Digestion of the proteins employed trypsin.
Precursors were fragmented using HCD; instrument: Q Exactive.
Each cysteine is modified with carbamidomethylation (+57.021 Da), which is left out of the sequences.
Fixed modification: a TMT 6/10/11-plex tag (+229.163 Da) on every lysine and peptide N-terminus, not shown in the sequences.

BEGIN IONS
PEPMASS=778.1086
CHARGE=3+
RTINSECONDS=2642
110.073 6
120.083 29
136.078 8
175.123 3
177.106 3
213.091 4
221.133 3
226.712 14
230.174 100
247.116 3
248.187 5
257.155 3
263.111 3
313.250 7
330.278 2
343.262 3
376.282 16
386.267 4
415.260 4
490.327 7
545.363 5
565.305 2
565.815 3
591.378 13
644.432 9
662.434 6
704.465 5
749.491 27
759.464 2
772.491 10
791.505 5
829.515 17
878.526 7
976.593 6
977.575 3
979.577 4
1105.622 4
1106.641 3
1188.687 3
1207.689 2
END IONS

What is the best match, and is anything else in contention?
ITTVQGFETFTSSLTNK
Match confidence: 0.99

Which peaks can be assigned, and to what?
120.083,imm. F
230.174,intact tag
343.262,b1
376.282,y1
490.327,y2
545.363,b3
591.378,y3
644.432,b4
704.465,y4
772.491,b5
791.505,y5
829.515,b6
878.526,y6
976.593,b7
979.577,y7
1105.622,b8
1106.641,b8 M+1
1188.687,b9-H2O

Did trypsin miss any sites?
Count: 0.

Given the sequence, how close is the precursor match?
Calculated m/z 778.0982 implies an error of +13.4 ppm.